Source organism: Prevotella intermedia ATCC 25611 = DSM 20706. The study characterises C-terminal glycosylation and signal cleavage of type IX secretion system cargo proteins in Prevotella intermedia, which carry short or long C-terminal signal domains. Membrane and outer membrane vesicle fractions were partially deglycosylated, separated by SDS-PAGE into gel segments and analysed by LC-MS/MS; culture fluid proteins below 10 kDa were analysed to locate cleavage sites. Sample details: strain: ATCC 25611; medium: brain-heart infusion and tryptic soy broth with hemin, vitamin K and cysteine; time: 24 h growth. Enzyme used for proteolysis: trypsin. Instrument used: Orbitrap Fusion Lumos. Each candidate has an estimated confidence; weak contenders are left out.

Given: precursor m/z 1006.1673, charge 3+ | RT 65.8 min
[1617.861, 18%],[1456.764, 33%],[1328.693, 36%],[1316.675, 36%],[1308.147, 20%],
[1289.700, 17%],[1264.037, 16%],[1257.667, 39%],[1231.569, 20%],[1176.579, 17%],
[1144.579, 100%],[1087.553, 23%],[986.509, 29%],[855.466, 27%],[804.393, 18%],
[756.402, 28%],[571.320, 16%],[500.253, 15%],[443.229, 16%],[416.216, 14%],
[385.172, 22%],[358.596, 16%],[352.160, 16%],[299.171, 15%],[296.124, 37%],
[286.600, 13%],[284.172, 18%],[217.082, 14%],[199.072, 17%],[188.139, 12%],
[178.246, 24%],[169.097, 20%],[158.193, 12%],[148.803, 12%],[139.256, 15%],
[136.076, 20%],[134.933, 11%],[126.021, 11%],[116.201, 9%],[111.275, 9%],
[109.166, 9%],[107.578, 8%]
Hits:
1. ESPAPGGGTISAYMGALGAALGTMVANLSSHK - very likely
Modified residues: none | Molecular formula: C129H210N36O43S2 | Theoretical neutral mass: 3015.4794 Da | Intensity explained: 63% | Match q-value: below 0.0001
What each peak is: y2 at 284.172 | y5 at 571.320 | y7 at 756.402 | y8 at 855.466 | y9 at 986.509 | y10 at 1087.553 | y11 at 1144.579 | y12 at 1257.667 | y13 at 1328.693 | y15 at 1456.764 | y28^2+ at 1316.675 | b2 at 217.082 | b4 at 385.172 | y28-NH3^2+ at 1308.147 | b2-H2O at 199.072 | b3-H2O at 296.124 | internal-PA at 169.097 | internal-ANL at 299.171 | imm(Y) at 136.076